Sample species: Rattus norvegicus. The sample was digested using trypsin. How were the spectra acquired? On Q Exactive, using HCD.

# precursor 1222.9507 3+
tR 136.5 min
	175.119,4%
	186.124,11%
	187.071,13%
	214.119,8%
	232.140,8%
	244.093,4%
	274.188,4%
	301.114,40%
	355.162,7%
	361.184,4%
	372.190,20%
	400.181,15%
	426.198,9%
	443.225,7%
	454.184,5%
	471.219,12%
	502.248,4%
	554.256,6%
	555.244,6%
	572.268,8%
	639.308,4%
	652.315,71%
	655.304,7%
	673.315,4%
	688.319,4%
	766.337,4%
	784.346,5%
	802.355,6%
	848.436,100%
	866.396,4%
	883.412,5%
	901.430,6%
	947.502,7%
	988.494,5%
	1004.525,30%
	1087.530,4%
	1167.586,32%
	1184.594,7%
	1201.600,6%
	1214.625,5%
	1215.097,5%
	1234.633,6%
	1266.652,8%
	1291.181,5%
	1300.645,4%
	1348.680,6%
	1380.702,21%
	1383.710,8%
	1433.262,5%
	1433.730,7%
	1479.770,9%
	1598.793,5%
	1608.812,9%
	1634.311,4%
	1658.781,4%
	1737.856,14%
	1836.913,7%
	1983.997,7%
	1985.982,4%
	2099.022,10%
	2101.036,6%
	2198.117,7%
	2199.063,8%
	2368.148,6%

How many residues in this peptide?
35 residues long.

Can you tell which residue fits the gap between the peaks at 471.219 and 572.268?
The gap comes to 101.049. The residue that fits is threonine (T), residue mass 101.048.

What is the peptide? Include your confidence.
GENVATTEVADIVGLVDFVEEVNVYGVPVPGHEGR
Probability: 99%

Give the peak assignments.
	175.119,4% y1
	186.124,11% int NV-CO
	187.071,13% b2
	214.119,8% int NV
	232.140,8% y2
	244.093,4% int EN
	274.188,4% unassigned
	301.114,40% b3
	355.162,7% unassigned
	361.184,4% y3
	372.190,20% a4
	400.181,15% b4
	426.198,9% unassigned
	443.225,7% a5
	454.184,5% unassigned
	471.219,12% b5
	502.248,4% unassigned
	554.256,6% b6-H2O
	555.244,6% b6-NH3
	572.268,8% b6
	639.308,4% unassigned
	652.315,71% y6
	655.304,7% b7-H2O
	673.315,4% b7
	688.319,4% unassigned
	766.337,4% unassigned
	784.346,5% b8-H2O
	802.355,6% b8
	848.436,100% y8
	866.396,4% unassigned
	883.412,5% b9-H2O
	901.430,6% b9
	947.502,7% y9
	988.494,5% unassigned
	1004.525,30% y10
	1087.530,4% unassigned
	1167.586,32% y11
	1184.594,7% y22²⁺
	1201.600,6% unassigned
	1214.625,5% unassigned
	1215.097,5% unassigned
	1234.633,6% unassigned
	1266.652,8% y12
	1291.181,5% unassigned
	1300.645,4% unassigned
	1348.680,6% unassigned
	1380.702,21% y13
	1383.710,8% y26²⁺
	1433.262,5% y27²⁺
	1433.730,7% unassigned
	1479.770,9% y14
	1598.793,5% y30²⁺
	1608.812,9% y15
	1634.311,4% y31²⁺
	1658.781,4% unassigned
	1737.856,14% y16
	1836.913,7% y17
	1983.997,7% y18
	1985.982,4% unassigned
	2099.022,10% y19
	2101.036,6% unassigned
	2198.117,7% y20
	2199.063,8% unassigned
	2368.148,6% unassigned

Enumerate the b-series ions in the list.
b2, b3, b4, b5, b6, b7, b8 and b9.

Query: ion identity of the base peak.
mz=848.436; ion=y8; description=the last 8 residues (PVPGHEGR), charge 1+